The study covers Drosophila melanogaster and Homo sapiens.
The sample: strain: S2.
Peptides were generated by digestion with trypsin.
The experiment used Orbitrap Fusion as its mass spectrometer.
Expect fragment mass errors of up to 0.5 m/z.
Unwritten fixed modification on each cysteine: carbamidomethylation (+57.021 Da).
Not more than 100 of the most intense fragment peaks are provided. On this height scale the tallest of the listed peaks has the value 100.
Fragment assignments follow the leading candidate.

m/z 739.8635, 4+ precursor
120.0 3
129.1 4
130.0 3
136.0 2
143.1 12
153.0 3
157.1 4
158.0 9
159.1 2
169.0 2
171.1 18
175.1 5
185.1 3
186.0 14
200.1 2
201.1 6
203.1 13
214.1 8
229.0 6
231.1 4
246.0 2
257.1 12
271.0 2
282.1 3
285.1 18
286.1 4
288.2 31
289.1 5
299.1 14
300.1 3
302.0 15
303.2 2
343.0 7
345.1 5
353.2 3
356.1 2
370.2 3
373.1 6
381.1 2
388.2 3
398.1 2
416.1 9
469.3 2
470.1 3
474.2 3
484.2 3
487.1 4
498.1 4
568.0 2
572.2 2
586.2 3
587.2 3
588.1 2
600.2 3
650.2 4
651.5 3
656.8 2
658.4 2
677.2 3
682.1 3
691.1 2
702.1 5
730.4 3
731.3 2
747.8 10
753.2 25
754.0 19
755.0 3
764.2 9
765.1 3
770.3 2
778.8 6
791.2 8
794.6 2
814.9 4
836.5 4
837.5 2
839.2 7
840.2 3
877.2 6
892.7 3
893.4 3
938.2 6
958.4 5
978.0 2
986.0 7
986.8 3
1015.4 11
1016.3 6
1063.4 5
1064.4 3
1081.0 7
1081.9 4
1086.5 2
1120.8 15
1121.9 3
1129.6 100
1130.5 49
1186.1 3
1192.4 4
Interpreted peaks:
m/z 175.1: y1
m/z 288.2: y2
m/z 650.2: y5
m/z 764.2: y6
m/z 877.2: y7
m/z 1063.4: y8
m/z 1192.4: y9
m/z 958.4: y15 2+
m/z 1015.4: y16 2+
m/z 1081.0: y17 2+
m/z 1129.6: y18 2+
m/z 791.2: y19 3+
m/z 171.1: b2
m/z 302.0: b3
m/z 586.2: b6
m/z 158.0: y1-NH3
m/z 143.1: a2
m/z 1120.8: y18-H2O 2+ or y18-NH3 2+
m/z 765.1: y6 iso1
m/z 1064.4: y8 iso1
Interpretation: VAMVNAIPMNMLDHVKEWLNSCDIR, probability 0.99
Molecular formula: C127H206N36O37S4
Mass error: +0.7 ppm
Bonds covered: 14 of 24
Protein match: FACT complex subunit spt16 (dre4, Q8IRG6)
Location: 874-898
Observed mass: 2955.425 Da
Residues whose order the peaks leave open: V1-A2, V4-A6, M11-K16, S21-D23